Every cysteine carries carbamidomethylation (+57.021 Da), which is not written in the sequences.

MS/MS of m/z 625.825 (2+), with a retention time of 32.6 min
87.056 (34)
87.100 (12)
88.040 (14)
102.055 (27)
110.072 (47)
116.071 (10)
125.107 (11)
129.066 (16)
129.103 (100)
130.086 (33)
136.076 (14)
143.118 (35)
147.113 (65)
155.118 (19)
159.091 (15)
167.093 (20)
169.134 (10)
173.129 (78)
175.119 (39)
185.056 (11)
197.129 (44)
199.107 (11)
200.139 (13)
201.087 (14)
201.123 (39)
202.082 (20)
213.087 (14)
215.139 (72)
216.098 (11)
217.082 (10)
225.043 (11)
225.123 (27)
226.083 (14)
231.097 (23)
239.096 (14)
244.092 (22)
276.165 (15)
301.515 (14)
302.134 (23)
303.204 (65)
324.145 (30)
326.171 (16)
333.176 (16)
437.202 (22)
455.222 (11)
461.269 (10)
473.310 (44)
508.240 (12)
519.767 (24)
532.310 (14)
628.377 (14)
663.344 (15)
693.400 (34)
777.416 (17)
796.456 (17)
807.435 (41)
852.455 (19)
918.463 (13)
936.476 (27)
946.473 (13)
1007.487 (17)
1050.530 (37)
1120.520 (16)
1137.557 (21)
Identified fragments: no assignments
Putative IDs: unassigned
Observed mass: 1249.635 Da

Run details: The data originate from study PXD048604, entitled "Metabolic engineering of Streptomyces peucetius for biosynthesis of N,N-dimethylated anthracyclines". Material from Streptomyces peucetius subsp. caesius was analysed. Proteins were cut into peptides with trypsin. Note that the data were acquired on Q Exactive HF with HCD fragmentation.